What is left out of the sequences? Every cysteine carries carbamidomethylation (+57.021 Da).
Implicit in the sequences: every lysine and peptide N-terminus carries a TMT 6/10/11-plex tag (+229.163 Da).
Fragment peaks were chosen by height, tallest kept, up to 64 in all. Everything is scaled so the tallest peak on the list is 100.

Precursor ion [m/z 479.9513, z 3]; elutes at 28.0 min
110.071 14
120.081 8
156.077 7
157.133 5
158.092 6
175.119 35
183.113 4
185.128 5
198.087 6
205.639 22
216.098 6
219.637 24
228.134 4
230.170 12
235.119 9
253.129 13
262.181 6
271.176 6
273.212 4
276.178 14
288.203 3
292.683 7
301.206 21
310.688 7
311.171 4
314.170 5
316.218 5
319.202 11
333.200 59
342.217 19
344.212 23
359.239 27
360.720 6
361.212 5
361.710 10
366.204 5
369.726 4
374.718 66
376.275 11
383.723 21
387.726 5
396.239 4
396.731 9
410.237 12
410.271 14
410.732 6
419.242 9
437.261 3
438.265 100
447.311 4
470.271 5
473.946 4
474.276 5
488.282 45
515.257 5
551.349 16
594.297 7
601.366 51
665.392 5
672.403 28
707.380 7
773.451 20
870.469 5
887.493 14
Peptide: AHLNTAIEALR [near certain]
Elemental formula: C60[13C]4H109N18[15N]O18
Calculated monoisotopic mass: 1436.8303 Da
Bond coverage: 10 of 10
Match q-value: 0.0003
Neutral mass: 1436.832 Da
Specificity: one end was not made by the enzyme
Stretches of unproven order: none
Marked peaks:
mz,ion
110.071,immonium H
157.133,int(AI-CO)
158.092,y1-NH3
175.119,y1
185.128,int(AI)
198.087,int(NT-H2O)
216.098,int(NT)
219.637,b2²⁺
228.134,int(LN)
230.170,cleaved tag
271.176,y2-NH3
273.212,a1
276.178,b3²⁺
288.203,y2
301.206,b1
314.170,int(AIE)
333.200,b4²⁺
342.217,y3-NH3
359.239,y3
374.718,b5-H2O²⁺
383.723,b5²⁺
410.237,b6-H2O²⁺
410.271,a2
410.732,b6-NH3²⁺
419.242,b6²⁺
438.265,b2
470.271,y4-H2O
473.946,p-H2O³⁺
474.276,p-NH3³⁺
488.282,y4
551.349,b3
601.366,y5
665.392,b4
672.403,y6
773.451,y7
870.469,y8-NH3
887.493,y8

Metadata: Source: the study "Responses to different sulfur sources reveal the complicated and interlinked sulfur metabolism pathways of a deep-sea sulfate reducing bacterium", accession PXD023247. Biological source: Oceanidesulfovibrio marinus. Conditions of this sample: run type: fraction series; strain: CS1; material: cells. Enzyme: trypsin. Instrument used: Q Exactive Plus. Fragmentation used: HCD.